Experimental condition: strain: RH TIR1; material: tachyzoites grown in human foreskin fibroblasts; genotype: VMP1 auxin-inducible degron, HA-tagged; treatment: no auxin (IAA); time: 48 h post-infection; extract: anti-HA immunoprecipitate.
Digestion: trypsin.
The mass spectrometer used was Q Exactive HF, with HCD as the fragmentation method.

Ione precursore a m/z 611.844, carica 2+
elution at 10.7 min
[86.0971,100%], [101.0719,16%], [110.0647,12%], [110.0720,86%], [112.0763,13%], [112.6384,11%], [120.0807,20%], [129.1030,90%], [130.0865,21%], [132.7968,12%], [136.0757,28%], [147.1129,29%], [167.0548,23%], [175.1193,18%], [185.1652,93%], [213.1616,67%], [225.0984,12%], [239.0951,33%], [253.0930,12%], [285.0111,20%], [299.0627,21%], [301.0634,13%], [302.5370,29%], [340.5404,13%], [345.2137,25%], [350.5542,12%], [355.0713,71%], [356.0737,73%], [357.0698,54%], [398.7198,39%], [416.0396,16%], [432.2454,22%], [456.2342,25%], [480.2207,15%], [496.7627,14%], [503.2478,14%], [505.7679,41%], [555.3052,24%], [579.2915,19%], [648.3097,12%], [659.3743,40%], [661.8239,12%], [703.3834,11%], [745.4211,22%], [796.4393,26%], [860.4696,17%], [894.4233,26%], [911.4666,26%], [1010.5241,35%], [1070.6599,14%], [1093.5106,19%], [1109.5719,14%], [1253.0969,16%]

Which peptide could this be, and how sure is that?
IVVDHGAVSPTK - 99%

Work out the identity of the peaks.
[(86.0971, "imm. L/I"), (110.0720, "imm. H"), (129.1030, "y1-H2O"), (130.0865, "y1-NH3"), (147.1129, "y1"), (185.1652, "a2"), (213.1616, "b2"), (225.0984, "internal DH-CO"), (253.0930, "internal DH"), (345.2137, "y3"), (398.7198, "y8++"), (432.2454, "y4"), (456.2342, "y9++"), (496.7627, "y10-H2O++"), (505.7679, "y10++"), (555.3052, "y11++"), (659.3743, "y7"), (796.4393, "y8"), (860.4696, "b9-H2O"), (894.4233, "y9-NH3"), (911.4666, "y9"), (1010.5241, "y10")]

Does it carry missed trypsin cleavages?
Zero.

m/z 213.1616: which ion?
The annotation at m/z 213.1616 is b2, which stands for the first 2 residues (IV), charge 1+.

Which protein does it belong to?
Rhoptry neck protein RON8 (TGVEG_306060, A0A125YRV5), residues 2628 to 2639 (shared; other genes: 1).

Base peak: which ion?
The ion at m/z 86.0971 is imm. L/I, corresponding to the immonium ion of leucine or isoleucine.